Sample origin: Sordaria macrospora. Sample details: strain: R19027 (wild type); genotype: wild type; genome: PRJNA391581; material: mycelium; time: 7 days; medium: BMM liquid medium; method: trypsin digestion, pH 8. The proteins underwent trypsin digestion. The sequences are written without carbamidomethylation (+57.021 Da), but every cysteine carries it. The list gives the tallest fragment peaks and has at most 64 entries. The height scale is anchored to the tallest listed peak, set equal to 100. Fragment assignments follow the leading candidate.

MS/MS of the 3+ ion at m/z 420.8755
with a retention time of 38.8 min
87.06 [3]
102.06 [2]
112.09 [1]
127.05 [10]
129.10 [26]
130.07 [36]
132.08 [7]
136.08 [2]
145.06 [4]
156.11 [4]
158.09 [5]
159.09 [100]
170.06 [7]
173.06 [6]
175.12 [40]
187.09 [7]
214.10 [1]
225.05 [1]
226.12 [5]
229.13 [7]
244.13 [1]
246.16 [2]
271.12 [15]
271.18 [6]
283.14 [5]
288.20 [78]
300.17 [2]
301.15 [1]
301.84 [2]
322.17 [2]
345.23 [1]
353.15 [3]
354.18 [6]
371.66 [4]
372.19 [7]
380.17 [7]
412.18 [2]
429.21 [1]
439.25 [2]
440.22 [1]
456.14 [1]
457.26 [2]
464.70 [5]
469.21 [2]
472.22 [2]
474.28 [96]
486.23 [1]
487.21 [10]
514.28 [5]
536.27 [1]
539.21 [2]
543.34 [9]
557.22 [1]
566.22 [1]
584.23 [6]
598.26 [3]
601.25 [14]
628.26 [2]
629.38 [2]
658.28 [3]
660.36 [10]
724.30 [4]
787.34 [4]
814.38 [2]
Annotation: 87.06 imm(N), 112.09 imm(R-NH3), 145.06 a2+, 158.09 y1-NH3+, 159.09 imm(W), 173.06 b2+, 175.12 y1+, 229.13 y3-NH3++, 244.13 int(DK), 271.18 y2-NH3+, 283.14 b3-H2O+, 288.20 y2+, 300.17 int(WL), 322.17 y4-NH3++, 354.18 b4-H2O+, 372.19 b4+, 429.21 int(KADN), 457.26 y3-NH3+, 469.21 b5-H2O+, 472.22 y7-NH3++, 474.28 y3+, 487.21 b5+, 536.27 y8-NH3++, 584.23 b6-NH3+, 601.25 b6+, 660.36 y4+, 787.34 b7+
Best candidate: GDKADNWWLR - 99%
Mods: none
Chemical formula: C57H81N17O16
Calculated monoisotopic mass: 1259.6047 Da
Intensity explained: 69%
Bond coverage: 7 of 9
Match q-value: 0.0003
From protein: MGS-like domain-containing protein (SMACR_05730, A0A8S8ZBR0)
Protein positions: 460-469
Taxon: Sordaria macrospora
Observed mass: 1259.605 Da
Specificity: one end was not made by the enzyme
Residues whose order the peaks leave open: G1-D2, K3-A4